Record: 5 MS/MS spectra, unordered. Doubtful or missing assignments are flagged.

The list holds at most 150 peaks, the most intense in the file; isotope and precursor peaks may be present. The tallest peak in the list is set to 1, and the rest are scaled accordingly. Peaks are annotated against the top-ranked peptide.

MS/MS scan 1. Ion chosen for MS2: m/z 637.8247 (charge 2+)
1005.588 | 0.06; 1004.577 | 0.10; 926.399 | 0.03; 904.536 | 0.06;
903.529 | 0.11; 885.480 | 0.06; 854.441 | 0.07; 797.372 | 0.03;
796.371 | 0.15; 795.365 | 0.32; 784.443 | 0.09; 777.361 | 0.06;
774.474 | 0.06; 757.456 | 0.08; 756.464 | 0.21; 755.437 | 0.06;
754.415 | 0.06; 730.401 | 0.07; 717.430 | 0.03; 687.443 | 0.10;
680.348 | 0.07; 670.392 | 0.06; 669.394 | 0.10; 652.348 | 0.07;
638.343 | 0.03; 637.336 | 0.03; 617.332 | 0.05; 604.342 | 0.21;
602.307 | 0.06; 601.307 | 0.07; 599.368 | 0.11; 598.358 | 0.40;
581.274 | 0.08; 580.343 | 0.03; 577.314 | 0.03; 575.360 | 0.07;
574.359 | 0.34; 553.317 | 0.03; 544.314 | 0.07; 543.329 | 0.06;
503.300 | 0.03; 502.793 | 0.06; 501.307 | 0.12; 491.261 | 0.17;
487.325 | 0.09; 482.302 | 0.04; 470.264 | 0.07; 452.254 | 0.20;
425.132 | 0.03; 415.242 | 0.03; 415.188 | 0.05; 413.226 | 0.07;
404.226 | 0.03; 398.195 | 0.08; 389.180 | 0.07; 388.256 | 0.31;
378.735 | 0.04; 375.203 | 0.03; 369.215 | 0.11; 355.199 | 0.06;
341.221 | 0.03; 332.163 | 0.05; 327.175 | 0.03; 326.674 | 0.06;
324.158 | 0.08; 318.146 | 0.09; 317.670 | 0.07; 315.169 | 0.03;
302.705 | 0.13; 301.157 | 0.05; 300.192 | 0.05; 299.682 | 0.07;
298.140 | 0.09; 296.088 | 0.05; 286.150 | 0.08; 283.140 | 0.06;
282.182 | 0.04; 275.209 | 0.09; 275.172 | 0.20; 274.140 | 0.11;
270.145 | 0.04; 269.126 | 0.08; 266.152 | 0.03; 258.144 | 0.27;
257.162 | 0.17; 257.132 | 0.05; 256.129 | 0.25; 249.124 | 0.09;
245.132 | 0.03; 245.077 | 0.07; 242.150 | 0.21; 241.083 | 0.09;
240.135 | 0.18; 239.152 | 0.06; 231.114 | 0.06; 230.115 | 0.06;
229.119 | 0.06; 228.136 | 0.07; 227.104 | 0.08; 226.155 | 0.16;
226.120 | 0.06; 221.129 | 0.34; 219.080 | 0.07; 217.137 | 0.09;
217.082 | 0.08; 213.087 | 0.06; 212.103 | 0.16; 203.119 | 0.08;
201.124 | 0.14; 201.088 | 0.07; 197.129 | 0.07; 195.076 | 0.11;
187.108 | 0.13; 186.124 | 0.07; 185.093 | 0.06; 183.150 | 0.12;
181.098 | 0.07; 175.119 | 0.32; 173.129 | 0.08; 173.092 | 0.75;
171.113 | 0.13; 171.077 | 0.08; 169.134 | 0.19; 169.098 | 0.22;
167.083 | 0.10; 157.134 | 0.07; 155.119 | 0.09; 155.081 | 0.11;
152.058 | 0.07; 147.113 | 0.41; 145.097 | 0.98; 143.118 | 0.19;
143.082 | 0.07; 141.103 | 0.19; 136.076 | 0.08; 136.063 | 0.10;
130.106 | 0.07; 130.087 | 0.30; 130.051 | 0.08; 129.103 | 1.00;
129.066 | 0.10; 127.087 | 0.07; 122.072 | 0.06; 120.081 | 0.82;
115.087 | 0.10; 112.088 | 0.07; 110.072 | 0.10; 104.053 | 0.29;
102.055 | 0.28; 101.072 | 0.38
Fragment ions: 147.11 y1, 275.17 y2, 388.26 y3, 487.33 y4, 574.36 y5, 687.44 y6, 854.44 y7, 173.09 b2, 274.14 b3, 129.10 y1-18, 130.09 y1-17, 257.16 y2-18, 258.14 y2-17, 756.46 y7-98, 378.74 y7-98^2+, 903.53 y8-98, 1004.58 y9-98, 502.79 y9-98^2+, 155.08 b2-18, 256.13 b3-18, 145.10 a2, 282.18 internal ISV-18, 300.19 internal ISV, 341.22 internal VLQ, 101.07 Q immonium, 120.08 F immonium, 130.11 y1-18 M+1, 257.13 b3-18 M+1, 575.36 y5 M+1, 904.54 y8-98 M+1, 1005.59 y9-98 M+1
Ranking:
#1 TATFS(ph)ISVLQK, probability 0.99
PTMs: phosphorylation on S5; Error: +2.3 ppm; Explained intensity: 40%; From protein: ATP-dependent RNA helicase eIF4A (tif-1, Q7RV88); Location: 75-85; Protein's organism: Neurospora crassa

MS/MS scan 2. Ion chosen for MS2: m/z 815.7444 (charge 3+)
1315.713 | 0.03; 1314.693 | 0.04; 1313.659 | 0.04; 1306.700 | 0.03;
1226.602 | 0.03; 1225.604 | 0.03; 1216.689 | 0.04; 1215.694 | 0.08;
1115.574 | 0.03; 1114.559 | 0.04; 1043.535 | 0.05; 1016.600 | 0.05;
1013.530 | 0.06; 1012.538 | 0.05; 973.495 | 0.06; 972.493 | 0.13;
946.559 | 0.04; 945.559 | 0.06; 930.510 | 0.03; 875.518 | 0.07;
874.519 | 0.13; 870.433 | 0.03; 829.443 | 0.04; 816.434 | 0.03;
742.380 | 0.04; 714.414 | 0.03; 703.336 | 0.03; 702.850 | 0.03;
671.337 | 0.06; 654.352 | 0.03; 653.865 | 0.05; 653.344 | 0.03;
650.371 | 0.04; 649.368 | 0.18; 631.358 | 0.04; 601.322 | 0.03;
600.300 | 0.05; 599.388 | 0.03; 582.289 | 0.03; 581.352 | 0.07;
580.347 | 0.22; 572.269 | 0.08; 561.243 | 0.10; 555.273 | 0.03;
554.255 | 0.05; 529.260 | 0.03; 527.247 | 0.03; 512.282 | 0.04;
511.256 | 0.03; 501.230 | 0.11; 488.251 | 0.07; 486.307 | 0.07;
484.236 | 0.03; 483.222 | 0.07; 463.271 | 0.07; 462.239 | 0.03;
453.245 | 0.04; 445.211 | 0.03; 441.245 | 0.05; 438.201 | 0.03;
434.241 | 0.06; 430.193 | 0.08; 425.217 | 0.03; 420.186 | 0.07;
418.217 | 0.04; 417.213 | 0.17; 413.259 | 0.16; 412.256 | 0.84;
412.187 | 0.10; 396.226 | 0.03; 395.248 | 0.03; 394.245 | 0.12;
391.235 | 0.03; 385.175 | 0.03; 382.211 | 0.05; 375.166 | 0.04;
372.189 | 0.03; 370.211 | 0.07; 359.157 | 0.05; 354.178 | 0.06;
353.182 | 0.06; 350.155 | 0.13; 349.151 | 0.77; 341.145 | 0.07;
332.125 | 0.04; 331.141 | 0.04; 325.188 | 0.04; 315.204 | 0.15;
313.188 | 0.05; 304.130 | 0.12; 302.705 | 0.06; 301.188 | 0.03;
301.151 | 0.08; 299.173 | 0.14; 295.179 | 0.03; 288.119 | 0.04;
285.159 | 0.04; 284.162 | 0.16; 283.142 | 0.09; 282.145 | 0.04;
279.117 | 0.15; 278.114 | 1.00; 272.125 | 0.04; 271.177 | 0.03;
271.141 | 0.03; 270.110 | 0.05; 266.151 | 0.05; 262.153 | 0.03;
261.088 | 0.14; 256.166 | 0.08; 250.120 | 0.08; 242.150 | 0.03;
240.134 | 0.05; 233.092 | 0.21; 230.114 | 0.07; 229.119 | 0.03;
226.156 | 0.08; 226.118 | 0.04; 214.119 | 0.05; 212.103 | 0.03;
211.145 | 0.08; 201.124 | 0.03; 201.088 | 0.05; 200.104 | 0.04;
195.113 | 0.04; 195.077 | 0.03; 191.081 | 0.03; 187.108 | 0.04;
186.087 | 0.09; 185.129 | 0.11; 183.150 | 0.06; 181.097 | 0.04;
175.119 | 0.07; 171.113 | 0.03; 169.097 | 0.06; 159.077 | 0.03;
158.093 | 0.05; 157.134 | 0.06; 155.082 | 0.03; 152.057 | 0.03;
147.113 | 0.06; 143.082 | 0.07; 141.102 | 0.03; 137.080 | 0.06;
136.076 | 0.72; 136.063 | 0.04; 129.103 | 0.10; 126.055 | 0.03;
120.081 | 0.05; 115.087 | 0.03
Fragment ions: 147.11 y1, 315.20 y3, 412.26 y4, 242.15 y5^2+, 580.35 y6, 972.49 y9, 1043.54 y10, 1114.56 y11, 1313.66 y13, 742.38 y15^2+, 278.11 b2, 349.15 b3, 462.24 b4, 129.10 y1-18, 201.12 y2-17, 394.25 y4-18, 649.37 y7-98, 325.19 y7-98^2+, 874.52 y9-98, 945.56 y10-98, 1016.60 y11-98, 1225.60 y12-17, 1215.69 y13-98, 261.09 b2-17, 331.14 b3-18, 332.13 b3-17, 445.21 b4-17, 250.12 a2, 434.24 a4, 115.09 internal AA-28, 141.10 internal AP-28, 143.08 internal AA, 157.13 internal AL-28, 158.09 internal NA-28, 159.08 internal SA, 169.10 internal AP, 171.11 internal AV, 185.13 internal AL, 186.09 internal NA, 195.11 internal PP, 200.10 internal AQ, 201.09 internal AE, 212.10 internal SAA-18, 214.12 internal AAA, 226.16 internal PK, 230.11 internal SAA, 240.13 internal AAP, 256.17 internal ALA, 266.15 internal PAP, 270.11 internal AES-18, 271.14 internal AQA, 272.13 internal AAE, 288.12 internal AES, 299.17 internal NAL, 301.15 internal SAAA, 313.19 internal AAAV, 359.16 internal AAES, 370.21 internal NALA, 561.24 internal PKS(ph)PA, 136.08 Y immonium, 137.08 Y immonium M+1, 279.12 b2 M+1, 350.16 b3 M+1, 395.25 y4-18 M+1, 413.26 y4 M+1, 581.35 y6 M+1, 650.37 y7-98 M+1, 875.52 y9-98 M+1, 946.56 y10-98 M+1, 973.50 y9 M+1, 1216.69 y13-98 M+1, 1226.60 y12-17 M+1
Ranking:
#1 YNALAAESAAAVAQAAPKS(ph)PAPPAK, probability 0.99
PTMs: phosphorylation on S19; Error: +0.5 ppm; Explained intensity: 67%; From protein: AMP deaminase (NCU02979, F5HH09); Location: 883-907; Protein's organism: Neurospora crassa

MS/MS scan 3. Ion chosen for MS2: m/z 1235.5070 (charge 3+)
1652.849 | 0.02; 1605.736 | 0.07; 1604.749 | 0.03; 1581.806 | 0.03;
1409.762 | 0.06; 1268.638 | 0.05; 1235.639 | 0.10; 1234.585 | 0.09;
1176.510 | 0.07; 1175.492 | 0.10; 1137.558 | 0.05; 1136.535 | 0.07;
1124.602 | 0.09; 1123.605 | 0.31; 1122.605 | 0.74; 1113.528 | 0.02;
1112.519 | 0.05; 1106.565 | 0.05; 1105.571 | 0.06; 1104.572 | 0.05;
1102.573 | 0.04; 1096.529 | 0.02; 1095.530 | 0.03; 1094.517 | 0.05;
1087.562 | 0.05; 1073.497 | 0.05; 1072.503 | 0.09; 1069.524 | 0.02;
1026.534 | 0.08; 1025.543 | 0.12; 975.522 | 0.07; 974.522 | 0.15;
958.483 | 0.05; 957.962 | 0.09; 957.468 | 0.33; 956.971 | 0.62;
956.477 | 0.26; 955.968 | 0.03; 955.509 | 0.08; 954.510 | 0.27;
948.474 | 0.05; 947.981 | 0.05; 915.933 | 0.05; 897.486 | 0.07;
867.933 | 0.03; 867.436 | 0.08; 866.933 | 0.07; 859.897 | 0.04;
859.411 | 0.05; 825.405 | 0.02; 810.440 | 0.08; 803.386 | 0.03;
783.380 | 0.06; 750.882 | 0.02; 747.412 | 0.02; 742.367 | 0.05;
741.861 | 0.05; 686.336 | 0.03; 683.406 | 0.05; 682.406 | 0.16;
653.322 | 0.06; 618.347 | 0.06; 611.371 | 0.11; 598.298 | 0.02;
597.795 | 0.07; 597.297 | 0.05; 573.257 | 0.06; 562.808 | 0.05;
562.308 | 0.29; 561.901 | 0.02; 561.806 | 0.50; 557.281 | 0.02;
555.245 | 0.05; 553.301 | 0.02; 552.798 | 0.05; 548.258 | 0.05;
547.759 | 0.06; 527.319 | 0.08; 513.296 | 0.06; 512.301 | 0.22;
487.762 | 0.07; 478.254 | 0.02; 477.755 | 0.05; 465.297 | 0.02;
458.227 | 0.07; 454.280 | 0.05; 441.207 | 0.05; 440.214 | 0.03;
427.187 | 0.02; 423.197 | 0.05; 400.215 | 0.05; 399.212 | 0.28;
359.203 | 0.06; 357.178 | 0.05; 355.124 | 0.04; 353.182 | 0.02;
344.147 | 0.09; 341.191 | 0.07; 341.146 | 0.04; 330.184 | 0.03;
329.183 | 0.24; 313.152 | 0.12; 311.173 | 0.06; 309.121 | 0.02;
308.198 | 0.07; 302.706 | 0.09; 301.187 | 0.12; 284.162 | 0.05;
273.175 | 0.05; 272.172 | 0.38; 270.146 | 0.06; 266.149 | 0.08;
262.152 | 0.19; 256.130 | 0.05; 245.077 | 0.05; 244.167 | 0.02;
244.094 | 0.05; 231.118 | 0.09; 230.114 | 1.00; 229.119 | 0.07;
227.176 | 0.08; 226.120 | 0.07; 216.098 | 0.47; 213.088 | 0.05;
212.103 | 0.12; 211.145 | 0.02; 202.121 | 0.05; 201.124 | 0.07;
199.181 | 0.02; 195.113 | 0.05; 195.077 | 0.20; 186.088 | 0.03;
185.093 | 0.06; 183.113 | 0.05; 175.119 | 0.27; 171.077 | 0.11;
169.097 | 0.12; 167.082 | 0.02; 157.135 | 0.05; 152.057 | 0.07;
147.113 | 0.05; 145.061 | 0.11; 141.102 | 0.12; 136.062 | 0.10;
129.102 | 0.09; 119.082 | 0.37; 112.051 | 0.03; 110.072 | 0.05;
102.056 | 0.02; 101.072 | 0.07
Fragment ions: 175.12 y1, 262.15 y2, 399.21 y3, 512.30 y4, 611.37 y5, 682.41 y6, 897.49 y8, 954.51 y9, 477.76 y9^2+, 1025.54 y10, 1122.61 y11, 561.81 y11^2+, 618.35 y12^2+, 1409.76 y14, 1581.81 y16, 1652.85 y17, 947.98 y19^2+, 230.11 b2, 329.18 b3, 458.23 b4, 573.26 b5, 686.34 b6, 1104.57 y11-18, 1105.57 y11-17, 552.80 y11-18^2+, 212.10 b2-18, 213.09 b2-17, 311.17 b3-18, 440.21 b4-18, 441.21 b4-17, 555.25 b5-18, 202.12 a2, 301.19 a3, 141.10 internal PA-28, 145.06 internal GS, 169.10 internal PA, 183.11 internal SL-18, 201.12 internal SL, 211.15 internal LP, 216.10 internal SQ, 226.12 internal PAG, 229.12 internal VE, 244.09 internal AGD, 245.08 internal ED, 313.15 internal PAGS, 344.15 internal VED, 357.18 internal QVE, 101.07 Q immonium, 102.06 E immonium, 110.07 H immonium, 231.12 b2 M+1, 330.18 b3 M+1, 400.22 y3 M+1, 478.25 y9^2+ M+1, 553.30 y11-18^2+ M+1, 562.31 y11^2+ M+1, 562.81 y11^2+ M+2, 683.41 y6 M+1, 955.51 y9 M+1, 1106.57 y11-17 M+1, 1123.61 y11 M+1, 1124.60 y11 M+2
Ranking:
#1 TQVEDLDNS(ph)S(ph)DDESDIEAGDSSLPAGSQAVIHSR, probability 0.40
#2 TQVEDLDNS(ph)SDDES(ph)DIEAGDSSLPAGSQAVIHSR, probability 0.25
#3 TQVEDLDNSS(ph)DDES(ph)DIEAGDSSLPAGSQAVIHSR, probability 0.25
These differ only in where the modification sits.
From protein: Nascent polypeptide-associated complex subunit alpha (npc-1, Q7SI17); Location: 17-50; Protein's organism: Neurospora crassa

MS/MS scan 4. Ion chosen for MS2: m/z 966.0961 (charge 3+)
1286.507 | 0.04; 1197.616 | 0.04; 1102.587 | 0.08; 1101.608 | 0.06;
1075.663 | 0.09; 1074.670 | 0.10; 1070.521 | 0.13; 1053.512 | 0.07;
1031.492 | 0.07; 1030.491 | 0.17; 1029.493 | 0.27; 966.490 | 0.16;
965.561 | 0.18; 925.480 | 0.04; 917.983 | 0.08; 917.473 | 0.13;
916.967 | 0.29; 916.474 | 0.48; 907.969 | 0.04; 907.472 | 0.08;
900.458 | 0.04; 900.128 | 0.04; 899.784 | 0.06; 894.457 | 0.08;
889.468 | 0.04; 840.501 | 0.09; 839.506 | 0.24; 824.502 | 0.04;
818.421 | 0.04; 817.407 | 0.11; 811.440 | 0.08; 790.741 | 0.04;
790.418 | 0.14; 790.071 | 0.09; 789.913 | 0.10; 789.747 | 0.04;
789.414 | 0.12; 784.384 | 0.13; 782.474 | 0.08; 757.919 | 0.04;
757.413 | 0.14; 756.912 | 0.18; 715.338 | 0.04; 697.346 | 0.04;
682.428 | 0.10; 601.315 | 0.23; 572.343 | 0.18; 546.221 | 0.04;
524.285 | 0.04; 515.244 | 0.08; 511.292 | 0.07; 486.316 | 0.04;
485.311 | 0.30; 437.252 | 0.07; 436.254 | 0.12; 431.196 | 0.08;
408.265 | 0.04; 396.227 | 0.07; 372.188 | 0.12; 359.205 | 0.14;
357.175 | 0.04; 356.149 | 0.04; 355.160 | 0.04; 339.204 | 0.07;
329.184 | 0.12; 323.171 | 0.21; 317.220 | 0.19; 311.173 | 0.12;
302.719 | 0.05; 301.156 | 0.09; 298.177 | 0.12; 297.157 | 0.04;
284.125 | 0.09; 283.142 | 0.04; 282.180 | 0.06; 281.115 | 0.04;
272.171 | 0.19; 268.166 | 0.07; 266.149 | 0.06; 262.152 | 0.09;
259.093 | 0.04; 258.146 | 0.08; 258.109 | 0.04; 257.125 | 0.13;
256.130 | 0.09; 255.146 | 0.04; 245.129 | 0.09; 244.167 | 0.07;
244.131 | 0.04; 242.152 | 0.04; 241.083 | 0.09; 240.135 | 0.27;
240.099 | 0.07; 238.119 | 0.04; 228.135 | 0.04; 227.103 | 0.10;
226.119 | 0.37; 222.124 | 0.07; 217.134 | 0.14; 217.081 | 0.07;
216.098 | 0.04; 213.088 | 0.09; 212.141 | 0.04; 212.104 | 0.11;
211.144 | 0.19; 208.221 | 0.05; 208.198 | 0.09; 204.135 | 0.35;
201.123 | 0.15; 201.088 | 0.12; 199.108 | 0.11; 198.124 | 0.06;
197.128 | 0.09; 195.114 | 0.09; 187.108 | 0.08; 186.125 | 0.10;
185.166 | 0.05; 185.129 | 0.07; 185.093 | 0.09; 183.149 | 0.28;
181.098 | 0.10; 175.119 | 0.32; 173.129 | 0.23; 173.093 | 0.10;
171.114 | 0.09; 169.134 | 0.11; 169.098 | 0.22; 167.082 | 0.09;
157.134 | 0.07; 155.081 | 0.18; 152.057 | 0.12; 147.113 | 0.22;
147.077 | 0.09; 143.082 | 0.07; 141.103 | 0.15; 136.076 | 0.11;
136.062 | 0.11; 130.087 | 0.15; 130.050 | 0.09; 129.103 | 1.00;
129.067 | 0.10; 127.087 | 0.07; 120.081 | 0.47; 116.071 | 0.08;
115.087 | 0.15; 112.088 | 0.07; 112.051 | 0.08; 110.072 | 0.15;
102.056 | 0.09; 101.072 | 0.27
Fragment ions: 147.11 y1, 204.14 y2, 317.22 y3, 485.31 y5, 572.34 y6, 782.47 y8, 839.51 y9, 756.91 y15^2+, 258.15 b2, 329.18 b3, 129.10 y1-18, 130.09 y1-17, 186.13 y2-18, 187.11 y2-17, 240.14 b2-18, 311.17 b3-18, 1286.51 b11-98, 102.06 a1, 238.12 internal SPA-18, 242.15 internal ALG, 256.13 internal SPA, 268.17 internal GPI, 282.18 internal PAL, 298.18 internal PIS, 339.20 internal PALG, 431.20 internal DPFA, 546.22 internal PFADD, 101.07 Q immonium, 120.08 F immonium, 486.32 y5 M+1, 757.41 y15^2+ M+1, 757.92 y15^2+ M+2
Ranking:
#1 EKAEEQS(ph)EEEDPFADDKGPISPALGK, probability 0.90
PTMs: phosphorylation on S7; Error: -1.2 ppm; Explained intensity: 31%; From protein: MHD domain-containing protein (NCU04427, Q7RZ47); Location: 838-863; Protein's organism: Neurospora crassa

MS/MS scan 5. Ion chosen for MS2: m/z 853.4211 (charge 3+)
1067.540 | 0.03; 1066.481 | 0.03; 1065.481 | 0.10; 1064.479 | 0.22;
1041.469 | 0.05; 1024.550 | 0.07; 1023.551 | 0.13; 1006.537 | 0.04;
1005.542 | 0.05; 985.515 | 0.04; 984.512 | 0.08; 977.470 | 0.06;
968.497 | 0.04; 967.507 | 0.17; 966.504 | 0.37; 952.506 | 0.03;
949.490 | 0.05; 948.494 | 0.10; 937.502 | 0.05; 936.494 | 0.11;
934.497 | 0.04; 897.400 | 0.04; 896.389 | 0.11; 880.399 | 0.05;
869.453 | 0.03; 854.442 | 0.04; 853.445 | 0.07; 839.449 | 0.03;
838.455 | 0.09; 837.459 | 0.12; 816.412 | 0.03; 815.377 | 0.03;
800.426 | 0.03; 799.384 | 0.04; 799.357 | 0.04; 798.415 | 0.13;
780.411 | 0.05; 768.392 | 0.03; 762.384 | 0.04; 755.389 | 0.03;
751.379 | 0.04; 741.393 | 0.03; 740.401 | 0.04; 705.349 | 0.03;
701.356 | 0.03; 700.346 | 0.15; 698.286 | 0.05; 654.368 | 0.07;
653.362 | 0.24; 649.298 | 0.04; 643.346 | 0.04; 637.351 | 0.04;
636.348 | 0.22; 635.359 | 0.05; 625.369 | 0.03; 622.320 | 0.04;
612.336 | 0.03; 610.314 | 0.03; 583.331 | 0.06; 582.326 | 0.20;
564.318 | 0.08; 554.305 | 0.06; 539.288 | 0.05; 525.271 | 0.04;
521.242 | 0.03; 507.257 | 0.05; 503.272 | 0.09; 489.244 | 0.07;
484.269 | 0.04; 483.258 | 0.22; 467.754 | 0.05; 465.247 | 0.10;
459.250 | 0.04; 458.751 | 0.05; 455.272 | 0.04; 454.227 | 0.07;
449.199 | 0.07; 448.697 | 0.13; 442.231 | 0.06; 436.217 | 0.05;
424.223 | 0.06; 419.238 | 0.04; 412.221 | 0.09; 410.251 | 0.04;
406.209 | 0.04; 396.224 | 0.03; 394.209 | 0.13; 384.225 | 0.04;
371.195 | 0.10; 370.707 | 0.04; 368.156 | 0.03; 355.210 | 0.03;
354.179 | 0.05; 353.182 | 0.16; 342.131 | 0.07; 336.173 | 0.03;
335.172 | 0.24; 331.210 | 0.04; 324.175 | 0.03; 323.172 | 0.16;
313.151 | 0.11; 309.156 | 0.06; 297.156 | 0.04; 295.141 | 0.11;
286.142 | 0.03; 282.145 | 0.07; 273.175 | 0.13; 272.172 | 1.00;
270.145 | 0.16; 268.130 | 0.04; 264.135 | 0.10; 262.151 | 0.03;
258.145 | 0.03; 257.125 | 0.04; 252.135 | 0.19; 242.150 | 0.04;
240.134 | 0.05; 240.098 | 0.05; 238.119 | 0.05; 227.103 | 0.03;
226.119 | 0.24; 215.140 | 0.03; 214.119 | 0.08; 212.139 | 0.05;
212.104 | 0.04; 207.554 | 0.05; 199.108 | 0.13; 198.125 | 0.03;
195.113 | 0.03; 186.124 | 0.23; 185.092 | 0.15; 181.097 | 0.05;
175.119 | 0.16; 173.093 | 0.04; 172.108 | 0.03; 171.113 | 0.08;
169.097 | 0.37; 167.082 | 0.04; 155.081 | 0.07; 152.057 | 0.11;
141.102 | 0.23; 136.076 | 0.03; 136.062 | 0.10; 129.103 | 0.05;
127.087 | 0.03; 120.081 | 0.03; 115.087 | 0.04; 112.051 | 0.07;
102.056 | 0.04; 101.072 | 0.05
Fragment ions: 175.12 y1, 272.17 y2, 698.29 y6, 896.39 y8, 448.70 y8^2+, 1064.48 y10, 155.08 b2, 226.12 b3, 313.15 b4, 412.22 b5, 483.26 b6, 582.33 b7, 653.36 b8, 952.51 b11, 1023.55 b12, 355.21 y3-98, 798.42 y8-98, 869.45 y9-98, 966.50 y10-98, 1067.54 y11-98, 295.14 b4-18, 394.21 b5-18, 465.25 b6-18, 564.32 b7-18, 934.50 b11-18, 1005.54 b12-18, 127.09 a2, 198.13 a3, 384.23 a5, 625.37 a8, 141.10 internal AP-28, 169.10 internal AP, 171.11 internal VA, 173.09 internal TA, 181.10 internal PT-18, 199.11 internal PT, 240.13 internal APA, 242.15 internal AVA, 252.14 internal APT-18, 258.15 internal ASV, 268.13 internal PTS-18, 270.15 internal APT, 286.14 internal PTS, 371.20 internal APTT, 454.23 internal PAPTS, 525.27 internal PAPTSA, 273.18 y2 M+1, 449.20 y8^2+ M+1, 583.33 b7 M+1, 654.37 b8 M+1, 897.40 y8 M+1, 967.51 y10-98 M+1, 1006.54 b12-18 M+1, 1024.55 b12 M+1, 1065.48 y10 M+1, 1066.48 y10 M+2
Ranking:
#1 PGASVAVAPTTAPATTTPAPTSAST(ph)PR, probability 0.70
#2 PGASVAVAPTTAPATTTPAPTS(ph)ASTPR, probability 0.15
#3 PGASVAVAPTTAPATTTPAPTSAS(ph)TPR, probability 0.10
These differ only in where the modification sits.
From protein: C2H2 finger domain-containing protein (NCU06503, U9W2T4); Location: 2-28; Protein's organism: Neurospora crassa

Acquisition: The sample was obtained from Neurospora crassa. Protein cleavage by trypsin. The measurements were made on Q Exactive.